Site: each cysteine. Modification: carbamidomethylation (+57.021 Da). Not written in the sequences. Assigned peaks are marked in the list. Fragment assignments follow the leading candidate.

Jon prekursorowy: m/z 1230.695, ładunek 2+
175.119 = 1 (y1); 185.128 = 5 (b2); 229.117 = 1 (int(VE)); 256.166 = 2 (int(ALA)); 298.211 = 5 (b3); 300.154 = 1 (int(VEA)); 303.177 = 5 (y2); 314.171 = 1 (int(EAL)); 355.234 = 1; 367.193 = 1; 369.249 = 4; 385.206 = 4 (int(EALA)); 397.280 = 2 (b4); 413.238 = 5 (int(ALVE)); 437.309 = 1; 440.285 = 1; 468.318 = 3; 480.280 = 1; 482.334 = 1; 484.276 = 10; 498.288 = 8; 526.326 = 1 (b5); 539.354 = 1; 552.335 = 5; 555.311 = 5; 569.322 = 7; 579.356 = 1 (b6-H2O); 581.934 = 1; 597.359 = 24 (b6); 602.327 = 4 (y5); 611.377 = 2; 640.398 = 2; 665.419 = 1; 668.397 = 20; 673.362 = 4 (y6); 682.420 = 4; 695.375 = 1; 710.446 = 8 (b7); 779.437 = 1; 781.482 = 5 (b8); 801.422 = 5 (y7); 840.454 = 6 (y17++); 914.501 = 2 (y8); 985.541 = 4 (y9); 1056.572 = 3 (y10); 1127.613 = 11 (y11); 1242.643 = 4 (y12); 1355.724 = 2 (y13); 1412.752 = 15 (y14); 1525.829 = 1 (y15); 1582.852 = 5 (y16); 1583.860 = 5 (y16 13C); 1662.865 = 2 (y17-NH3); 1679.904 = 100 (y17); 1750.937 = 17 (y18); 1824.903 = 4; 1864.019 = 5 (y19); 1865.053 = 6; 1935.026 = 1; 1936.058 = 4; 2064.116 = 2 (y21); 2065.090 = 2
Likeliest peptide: IALVEALAPGLGLDAAALQAGLEQR (toss-up); LALVEALAPGLGLDAAALQAGLEQR (toss-up)
These differ only by I and L, which have the same mass.
Measured neutral mass: 2459.375 Da

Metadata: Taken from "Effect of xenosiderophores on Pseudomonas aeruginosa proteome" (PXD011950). Taxonomy: Pseudomonas aeruginosa PAO1. Experimental condition: strain: PAO1; material: cell lysate; medium: iron-starvation medium. Peptides were generated by digestion with trypsin. Instrument: Q Exactive.